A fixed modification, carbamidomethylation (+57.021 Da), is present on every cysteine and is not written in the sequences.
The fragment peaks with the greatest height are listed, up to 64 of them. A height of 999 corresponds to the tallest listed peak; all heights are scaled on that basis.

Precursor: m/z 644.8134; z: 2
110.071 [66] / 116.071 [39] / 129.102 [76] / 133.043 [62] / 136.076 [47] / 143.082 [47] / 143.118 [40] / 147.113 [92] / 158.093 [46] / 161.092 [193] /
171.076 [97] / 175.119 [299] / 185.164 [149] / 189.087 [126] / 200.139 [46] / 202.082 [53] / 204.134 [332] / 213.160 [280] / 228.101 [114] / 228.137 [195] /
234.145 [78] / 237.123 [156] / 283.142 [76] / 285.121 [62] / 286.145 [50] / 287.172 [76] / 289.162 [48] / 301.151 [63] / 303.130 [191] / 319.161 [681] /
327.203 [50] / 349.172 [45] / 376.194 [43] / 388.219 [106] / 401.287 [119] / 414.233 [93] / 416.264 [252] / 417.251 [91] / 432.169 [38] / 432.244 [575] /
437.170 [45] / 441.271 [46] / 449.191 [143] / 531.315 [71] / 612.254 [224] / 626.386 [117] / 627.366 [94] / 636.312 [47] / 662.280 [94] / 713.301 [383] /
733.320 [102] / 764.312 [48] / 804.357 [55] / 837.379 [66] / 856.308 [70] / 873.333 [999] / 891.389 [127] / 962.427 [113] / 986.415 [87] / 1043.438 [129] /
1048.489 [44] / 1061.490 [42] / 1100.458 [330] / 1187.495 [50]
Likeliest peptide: LNVASAAGGGDGGSR
Probability: 0.99
Chemical formula: C50H85N19O21; Explained intensity: 16%; Bonds covered: 9 of 14; Source protein: Zinc finger and BTB domain-containing protein 7A (ZBTB7A, A0AAA9T2R9); Residues: 591-605; Protein's organism: Bos taurus; Order taken from the database: L1-N2, G9-D11, G12-S14
Identified fragments:
110.071 [66] = n/a / 116.071 [39] = n/a / 129.102 [76] = n/a / 133.043 [62] = n/a / 136.076 [47] = n/a / 143.082 [47] = n/a / 143.118 [40] = n/a / 147.113 [92] = n/a / 158.093 [46] = y1-NH3 / 161.092 [193] = n/a /
171.076 [97] = n/a / 175.119 [299] = y1 / 185.164 [149] = n/a / 189.087 [126] = n/a / 200.139 [46] = a2 / 202.082 [53] = n/a / 204.134 [332] = n/a / 213.160 [280] = n/a / 228.101 [114] = n/a / 228.137 [195] = b2 /
234.145 [78] = n/a / 237.123 [156] = n/a / 283.142 [76] = n/a / 285.121 [62] = n/a / 286.145 [50] = n/a / 287.172 [76] = n/a / 289.162 [48] = n/a / 301.151 [63] = n/a / 303.130 [191] = y7++ / 319.161 [681] = n/a /
327.203 [50] = b3 / 349.172 [45] = n/a / 376.194 [43] = y4 / 388.219 [106] = n/a / 401.287 [119] = n/a / 414.233 [93] = n/a / 416.264 [252] = n/a / 417.251 [91] = n/a / 432.169 [38] = n/a / 432.244 [575] = n/a /
437.170 [45] = n/a / 441.271 [46] = n/a / 449.191 [143] = n/a / 531.315 [71] = n/a / 612.254 [224] = n/a / 626.386 [117] = n/a / 627.366 [94] = n/a / 636.312 [47] = precursor-NH3++ / 662.280 [94] = y8 / 713.301 [383] = n/a /
733.320 [102] = y9 / 764.312 [48] = n/a / 804.357 [55] = y10 / 837.379 [66] = n/a / 856.308 [70] = n/a / 873.333 [999] = n/a / 891.389 [127] = y11 / 962.427 [113] = y12 / 986.415 [87] = n/a / 1043.438 [129] = n/a /
1048.489 [44] = n/a / 1061.490 [42] = y13 / 1100.458 [330] = n/a / 1187.495 [50] = n/a
Likely interfering peptide: TSGGICTYCNR (2+), giving 189.087 b2, 289.162 y2, 449.191 y3, 612.254 y4, 713.301 y5, 873.333 y6, 986.415 y7, 1043.438 y8, 1100.458 y9, 1187.495 y10

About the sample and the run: organism=Bos taurus. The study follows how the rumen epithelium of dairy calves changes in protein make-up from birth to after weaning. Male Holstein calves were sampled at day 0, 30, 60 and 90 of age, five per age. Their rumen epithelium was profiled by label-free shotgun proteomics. Conditions of this sample: strain: Holstein; material: rumen epithelium. The digestion used trypsin. Instrument: Q Exactive HF, HCD.